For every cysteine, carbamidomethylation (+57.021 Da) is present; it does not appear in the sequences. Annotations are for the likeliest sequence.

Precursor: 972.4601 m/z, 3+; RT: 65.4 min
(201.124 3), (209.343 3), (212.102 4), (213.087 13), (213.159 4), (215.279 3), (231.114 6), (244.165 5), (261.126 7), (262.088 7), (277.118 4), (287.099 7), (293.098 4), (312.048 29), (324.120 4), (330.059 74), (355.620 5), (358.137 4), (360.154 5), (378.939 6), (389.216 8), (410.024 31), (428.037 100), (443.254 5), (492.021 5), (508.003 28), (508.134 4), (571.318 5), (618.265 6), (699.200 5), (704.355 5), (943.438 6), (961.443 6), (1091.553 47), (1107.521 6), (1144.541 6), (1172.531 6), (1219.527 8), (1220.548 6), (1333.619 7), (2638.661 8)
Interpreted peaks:
mz,ion
389.216,y4
1091.553,y10
262.088,b2 +NM(ox)
618.265,b10++
961.443,b16++
201.124,y2-NH3
Ranking:
- NM(ox)FIRPSDEELAEFEPDFIVMNGAK (60%)
Neutral mass: 2914.358 Da

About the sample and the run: Proteins were cut into peptides with trypsin.